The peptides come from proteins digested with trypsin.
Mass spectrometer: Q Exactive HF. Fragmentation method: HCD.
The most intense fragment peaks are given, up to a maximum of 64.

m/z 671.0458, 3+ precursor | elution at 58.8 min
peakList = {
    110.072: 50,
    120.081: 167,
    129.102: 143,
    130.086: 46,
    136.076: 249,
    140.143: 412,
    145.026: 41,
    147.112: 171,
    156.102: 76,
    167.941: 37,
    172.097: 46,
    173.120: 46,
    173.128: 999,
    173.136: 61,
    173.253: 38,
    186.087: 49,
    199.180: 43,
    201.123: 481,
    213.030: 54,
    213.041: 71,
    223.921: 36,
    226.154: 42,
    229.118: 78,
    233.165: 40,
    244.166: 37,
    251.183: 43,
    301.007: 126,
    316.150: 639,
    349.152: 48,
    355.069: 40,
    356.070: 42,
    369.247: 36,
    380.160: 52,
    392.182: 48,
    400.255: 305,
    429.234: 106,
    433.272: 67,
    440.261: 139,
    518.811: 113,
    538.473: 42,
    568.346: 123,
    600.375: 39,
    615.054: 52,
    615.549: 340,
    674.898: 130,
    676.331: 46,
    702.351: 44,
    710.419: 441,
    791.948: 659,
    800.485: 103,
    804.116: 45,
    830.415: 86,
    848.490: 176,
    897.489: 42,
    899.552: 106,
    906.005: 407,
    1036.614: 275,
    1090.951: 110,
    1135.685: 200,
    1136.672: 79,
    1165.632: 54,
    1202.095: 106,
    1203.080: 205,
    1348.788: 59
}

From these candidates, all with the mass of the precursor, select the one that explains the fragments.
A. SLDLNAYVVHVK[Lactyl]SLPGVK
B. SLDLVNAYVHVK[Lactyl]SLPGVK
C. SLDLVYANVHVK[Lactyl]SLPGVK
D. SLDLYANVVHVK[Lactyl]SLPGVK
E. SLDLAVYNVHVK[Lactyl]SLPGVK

Answer D: SLDLYANVVHVK[Lactyl]SLPGVK.

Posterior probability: 85%
Annotated peaks: 110.072 imm(H); 129.102 y1-18; 130.086 y1-17; 136.076 imm(Y); 147.112 y1; 173.128 a2; 186.087 int. AN; 201.123 b2; 229.118 int. LD; 316.150 b3; 349.152 int. YAN; 392.182 int. DLY; 400.255 y4; 429.234 b4; 518.811 y9^2; 568.346 y10^2; 600.375 y6; 674.898 y12^2; 710.419 y13^2; 791.948 y14^2; 800.485 y7; 848.490 y15^2; 897.489 y16-17^2; 899.552 y8; 906.005 y16^2; 1036.614 y9; 1135.685 y10; 1348.788 y12